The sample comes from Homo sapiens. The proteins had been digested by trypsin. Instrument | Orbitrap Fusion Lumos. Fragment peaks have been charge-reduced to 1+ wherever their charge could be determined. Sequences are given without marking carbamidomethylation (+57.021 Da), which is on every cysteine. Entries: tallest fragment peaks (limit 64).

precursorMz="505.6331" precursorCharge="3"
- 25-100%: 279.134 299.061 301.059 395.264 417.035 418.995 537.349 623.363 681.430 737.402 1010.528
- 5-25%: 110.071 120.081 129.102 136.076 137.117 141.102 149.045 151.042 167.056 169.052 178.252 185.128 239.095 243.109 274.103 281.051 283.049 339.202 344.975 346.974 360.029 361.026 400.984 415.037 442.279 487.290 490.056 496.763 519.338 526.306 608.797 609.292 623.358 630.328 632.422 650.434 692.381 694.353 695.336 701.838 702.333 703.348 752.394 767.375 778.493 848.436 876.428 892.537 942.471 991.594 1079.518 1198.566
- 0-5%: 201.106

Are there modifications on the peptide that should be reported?
Yes. Mods: a heavy SILAC label on K1 and a heavy SILAC label on R13.

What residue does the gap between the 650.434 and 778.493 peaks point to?
Peak-to-peak difference 128.059; matches glutamine (Q), residue mass 128.059.

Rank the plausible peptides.
K[Label:13C(6)15N(2)]VTTVIQNPMPIR[Label:13C(6)15N(4)] [0.99]

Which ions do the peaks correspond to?
185.13 (y1), 395.26 (y3), 526.31 (y4), 623.36 (y5), 737.40 (y6), 537.35 (b5), 650.43 (b6), 778.49 (b7), 892.54 (b8), 848.44 (y7-NH3), 519.34 (b5-H2O), 632.42 (b6-H2O)

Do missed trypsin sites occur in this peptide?
The peptide contains none.

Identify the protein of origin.
B-cell receptor CD22 (CD22, P20273), residues 421 to 433.